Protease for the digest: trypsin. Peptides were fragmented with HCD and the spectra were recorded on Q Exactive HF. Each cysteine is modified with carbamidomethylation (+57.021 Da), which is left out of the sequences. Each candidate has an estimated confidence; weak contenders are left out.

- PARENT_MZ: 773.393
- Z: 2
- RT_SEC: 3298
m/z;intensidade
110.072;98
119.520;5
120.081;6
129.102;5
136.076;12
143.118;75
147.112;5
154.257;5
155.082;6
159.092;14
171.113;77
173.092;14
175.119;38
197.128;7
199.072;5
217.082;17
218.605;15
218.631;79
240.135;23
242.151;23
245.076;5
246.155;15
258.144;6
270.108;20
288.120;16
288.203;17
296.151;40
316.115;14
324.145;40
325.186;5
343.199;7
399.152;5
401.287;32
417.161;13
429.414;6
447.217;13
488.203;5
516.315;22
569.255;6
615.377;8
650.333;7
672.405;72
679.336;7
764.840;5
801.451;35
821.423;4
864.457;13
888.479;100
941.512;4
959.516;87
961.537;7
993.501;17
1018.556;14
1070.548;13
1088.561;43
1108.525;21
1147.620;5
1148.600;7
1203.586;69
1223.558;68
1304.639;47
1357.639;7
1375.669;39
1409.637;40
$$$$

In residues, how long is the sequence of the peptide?
Residues: 15.

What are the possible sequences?
AVATDEASEGVDLLR, almost certain

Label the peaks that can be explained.
143.118: a2
155.082: int AT-H2O
171.113: b2
173.092: int AT
175.119: y1
199.072: int TD-H2O
217.082: int TD
242.151: b3
245.076: int DE
270.108: int ATD-H2O
288.120: int ATD
288.203: y2
316.115: int DEA
325.186: b4-H2O
343.199: b4
401.287: y3
417.161: int ATDE
516.315: y4
569.255: b6-H2O
615.377: y5
672.405: y6
679.336: y13-H2O^2
801.451: y7
888.479: y8
941.512: y9-H2O
959.516: y9
1070.548: y10-H2O
1088.561: y10
1203.586: y11
1304.639: y12
1375.669: y13

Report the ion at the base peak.
m/z 888.479 is y8: the last 8 residues (SEGVDLLR), charge 1+.